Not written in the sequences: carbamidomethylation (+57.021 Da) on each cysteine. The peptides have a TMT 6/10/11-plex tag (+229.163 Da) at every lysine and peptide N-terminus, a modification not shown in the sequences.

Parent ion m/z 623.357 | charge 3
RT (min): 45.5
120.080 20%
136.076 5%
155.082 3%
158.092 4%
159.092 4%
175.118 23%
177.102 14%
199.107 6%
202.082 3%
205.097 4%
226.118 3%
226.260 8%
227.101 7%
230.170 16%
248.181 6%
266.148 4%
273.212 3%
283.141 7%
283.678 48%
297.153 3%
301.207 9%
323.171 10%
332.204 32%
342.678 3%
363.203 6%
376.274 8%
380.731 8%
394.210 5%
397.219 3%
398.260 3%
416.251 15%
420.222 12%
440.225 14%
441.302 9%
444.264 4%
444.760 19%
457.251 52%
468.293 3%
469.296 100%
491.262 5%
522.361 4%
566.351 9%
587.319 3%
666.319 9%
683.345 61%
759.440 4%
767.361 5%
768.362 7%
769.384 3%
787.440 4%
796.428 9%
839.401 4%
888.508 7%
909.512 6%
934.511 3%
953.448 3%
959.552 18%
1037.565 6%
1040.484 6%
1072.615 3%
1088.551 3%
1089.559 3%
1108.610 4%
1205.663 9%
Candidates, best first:
- APAPPPAGALLPEPGQR | very strong
Calculated monoisotopic mass: 1867.0519 Da; Intensity explained: 63%; Backbone bonds with an ion: 13 of 16; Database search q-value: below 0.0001; Taxon: Homo sapiens; Measured neutral mass: 1867.049 Da
Peak labels:
mz,ion
469.296,b3
683.345,y6
457.251,y4
175.118,y1
959.552,b9
230.170,intact tag
440.225,y4-NH3
420.222,internal-PPPAG
323.171,internal-PPAG
566.351,b4
1205.663,y12
796.428,y7
301.207,b1
666.319,y6-NH3
441.302,a3
283.141,internal-PGQ
888.508,b8
227.101,internal-PE
199.107,internal-PE-CO
1037.565,y10
909.512,y8
363.203,internal-PAPP
491.262,internal-PPPAGA
394.210,internal-PPAGA
1108.610,y11
158.092,y1-NH3
266.148,internal-PAP
226.118,internal-PAG
273.212,a1
398.260,b2
297.153,internal-PAGA
155.082,internal-PG

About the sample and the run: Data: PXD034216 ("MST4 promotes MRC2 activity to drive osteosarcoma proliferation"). The analysed material came from Homo sapiens. Experimental condition: strain: SaOS-2; material: osteosarcoma cells; tmt mix: MST4 overexpression and empty vector control, three replicates each. Proteolysis: trypsin. Acquisition details: instrument Orbitrap Fusion, fragmentation HCD.